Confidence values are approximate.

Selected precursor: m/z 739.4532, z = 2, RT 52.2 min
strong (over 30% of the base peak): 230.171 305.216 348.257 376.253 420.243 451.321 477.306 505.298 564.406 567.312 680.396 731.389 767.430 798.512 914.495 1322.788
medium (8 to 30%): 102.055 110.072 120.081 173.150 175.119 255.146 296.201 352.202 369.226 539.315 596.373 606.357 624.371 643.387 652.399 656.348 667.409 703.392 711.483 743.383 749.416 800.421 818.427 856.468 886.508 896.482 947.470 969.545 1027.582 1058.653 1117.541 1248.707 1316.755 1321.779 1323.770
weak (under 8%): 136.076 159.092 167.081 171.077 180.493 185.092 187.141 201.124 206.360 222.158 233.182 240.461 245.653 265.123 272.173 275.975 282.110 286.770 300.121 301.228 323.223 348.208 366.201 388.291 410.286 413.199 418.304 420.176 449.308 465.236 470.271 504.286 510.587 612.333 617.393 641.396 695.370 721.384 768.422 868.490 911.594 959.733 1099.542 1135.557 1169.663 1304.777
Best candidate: (+304.21)-DFISFIK(+304.21)
How sure: secure
Could also be: none close
Mods: a TMTpro tag on the N-terminus and a TMTpro tag on K7 | Error: +5.5 ppm | Explained intensity: 41% | From protein: Glutamate receptor ionotropic, NMDA 2A (Grin2a, P35436) | Protein positions: 182-188 | Organism: Mus musculus | Measured neutral mass: 1476.892 Da
Interpreted peaks: imm(F) at 120.081, tag ion at 305.216, b1 at 420.243, y1 at 451.321, a2 at 539.315, y2 at 564.406, b2 at 567.312, a3 at 652.399, b3 at 680.396, b4-H2O at 749.416, b4 at 767.430, y4 at 798.512, a5 at 886.508, b5-H2O at 896.482, y5 at 911.594, b5 at 914.495, b6 at 1027.582, y6 at 1058.653

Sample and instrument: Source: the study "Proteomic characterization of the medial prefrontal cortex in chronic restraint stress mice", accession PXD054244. The sample was prepared from Mus musculus. Conditions of this sample: material: medial prefrontal cortex. Peptides were produced with trypsin as the protease. Instrument = Orbitrap Fusion Lumos.